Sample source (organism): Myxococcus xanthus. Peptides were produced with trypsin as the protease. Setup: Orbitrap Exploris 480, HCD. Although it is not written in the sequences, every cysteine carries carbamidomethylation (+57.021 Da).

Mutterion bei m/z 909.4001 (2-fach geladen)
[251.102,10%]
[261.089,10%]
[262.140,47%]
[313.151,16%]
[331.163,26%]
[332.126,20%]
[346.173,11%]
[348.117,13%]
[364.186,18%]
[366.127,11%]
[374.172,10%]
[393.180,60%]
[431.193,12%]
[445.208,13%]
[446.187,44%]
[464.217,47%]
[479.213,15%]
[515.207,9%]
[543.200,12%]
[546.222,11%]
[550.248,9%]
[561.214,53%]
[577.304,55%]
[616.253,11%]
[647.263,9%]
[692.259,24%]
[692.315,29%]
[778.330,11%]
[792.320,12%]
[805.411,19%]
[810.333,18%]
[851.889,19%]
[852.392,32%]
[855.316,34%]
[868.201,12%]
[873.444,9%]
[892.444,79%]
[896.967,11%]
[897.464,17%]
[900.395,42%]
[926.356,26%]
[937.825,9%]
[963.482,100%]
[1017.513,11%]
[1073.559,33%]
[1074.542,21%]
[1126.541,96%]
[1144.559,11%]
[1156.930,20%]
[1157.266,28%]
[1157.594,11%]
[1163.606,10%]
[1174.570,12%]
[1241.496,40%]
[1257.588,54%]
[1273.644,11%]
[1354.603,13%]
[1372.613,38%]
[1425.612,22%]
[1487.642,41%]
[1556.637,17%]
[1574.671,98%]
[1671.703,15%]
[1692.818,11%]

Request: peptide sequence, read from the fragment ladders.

Precursor m/z 909.4001 at 2+ works out to 1816.786 Da neutral mass.

Reading the y ions from the C-terminus, with water plus a proton (19.018) as the start:
y2 262.140: +243.122 = possibly D + K, or R + S (order not shown)
y3 393.180: +131.040 = M
y4 464.217: +71.037 = A
y5 577.304: +113.087 = L/I
y7 805.411: +228.107 = possibly D + L/I, or E + V, or M + P (order not shown)
y8 892.444: +87.033 = S
y9 963.482: +71.038 = A
y10 1126.541: +163.059 = Y
y11 1257.588: +131.047 = M
y12 1372.613: +115.025 = D
y13 1487.642: +115.029 = D
y14 1574.671: +87.029 = S
From the end of the y ladder to the whole peptide (MH+): 243.12 = possibly D + K, or R + S (order not shown)

Reading the b ions from the N-terminus, with a proton (1.007) as the start:
b 331.163: +330.156 = a gap, not read here
b 446.187: +115.024 = D
b 561.214: +115.027 = D
b 692.259: +131.045 = M
b 855.316: +163.057 = Y
b 926.356: +71.040 = A
b 1241.496: +315.140 = possibly E + W (order not shown)
b 1425.612: +184.116 = possibly A + L/I (order not shown)
From the final b ion to the full peptide (MH+, water subtracted): 374.17 = a gap, not read here

Reading, N- to C-terminus: <243.12>SDDMYAS<228.107>LAM<243.122> (unresolved stretches are given as masses). I and L are not distinguished.

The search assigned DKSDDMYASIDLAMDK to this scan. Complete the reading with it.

243.12: DK, 243.122 by calculation
228.107: ID, 228.111 by calculation
243.122: DK, 243.122 by calculation
Peptide mass: 1816.786 Da (calculated).

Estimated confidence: 99%
Identified fragments:
y2: 262.140
b3-H2O: 313.151
b3: 331.163
y3: 393.180
internal DLAM: 431.193
b4: 446.187
y4: 464.217
b5-H2O: 543.200
b5: 561.214
y5: 577.304
b6: 692.259
y7: 805.411
y15 2+: 851.889
y15 2+ isotope: 852.392
b7: 855.316
y8: 892.444
prec-H2O 2+: 900.395
b8: 926.356
y9: 963.482
y10: 1126.541
b11: 1241.496
y11: 1257.588
b12: 1354.603
y12: 1372.613
b13: 1425.612
y13: 1487.642
y14: 1574.671
b15: 1671.703